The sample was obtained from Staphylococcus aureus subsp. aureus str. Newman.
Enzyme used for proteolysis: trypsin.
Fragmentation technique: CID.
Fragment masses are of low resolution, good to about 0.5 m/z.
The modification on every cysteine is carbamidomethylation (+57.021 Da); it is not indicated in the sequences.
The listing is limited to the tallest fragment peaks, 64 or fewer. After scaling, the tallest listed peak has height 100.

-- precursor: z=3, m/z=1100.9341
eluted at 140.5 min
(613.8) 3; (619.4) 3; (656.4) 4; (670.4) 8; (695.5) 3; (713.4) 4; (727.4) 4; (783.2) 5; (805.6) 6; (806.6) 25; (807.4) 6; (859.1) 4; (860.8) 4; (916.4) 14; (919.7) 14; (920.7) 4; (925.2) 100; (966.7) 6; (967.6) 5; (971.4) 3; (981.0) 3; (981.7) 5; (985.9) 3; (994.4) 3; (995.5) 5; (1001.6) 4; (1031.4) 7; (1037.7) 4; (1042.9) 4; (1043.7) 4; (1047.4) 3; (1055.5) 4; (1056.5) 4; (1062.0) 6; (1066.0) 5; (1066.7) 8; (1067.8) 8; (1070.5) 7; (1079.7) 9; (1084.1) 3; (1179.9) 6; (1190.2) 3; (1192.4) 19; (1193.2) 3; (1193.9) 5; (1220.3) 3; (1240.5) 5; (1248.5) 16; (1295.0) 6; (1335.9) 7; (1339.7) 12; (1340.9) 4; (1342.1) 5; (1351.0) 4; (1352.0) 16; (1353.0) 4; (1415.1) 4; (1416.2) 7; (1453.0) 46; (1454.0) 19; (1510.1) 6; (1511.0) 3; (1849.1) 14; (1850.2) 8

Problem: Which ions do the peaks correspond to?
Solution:
b6-H2O	695.5
b6	713.4
y7	806.6
y7 isotope	807.4
b18-H2O++ or y18-H2O++	916.4
y8	919.7
y8 isotope	920.7
y18++ or b18++	925.2
y19++	981.7
y9	1066.7
b10	1079.7
y10	1179.9
b24++	1248.5
b12	1339.7
b12 isotope	1340.9
y12	1352.0
y12 isotope	1353.0
y13 or b13	1453.0
y14	1510.1
y14 isotope	1511.0
b18 or y18	1849.1

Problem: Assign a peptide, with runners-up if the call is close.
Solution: {"YHQVGQGPVLIFIPGANGTGDIFLPLAEQLK(+8.01)": 0.99}

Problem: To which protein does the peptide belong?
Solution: Hydrolase (NWMN_2480, A0A0H3KAP9), residues 13 to 43.

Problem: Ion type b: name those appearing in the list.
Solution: b6, b10, b12 and b24.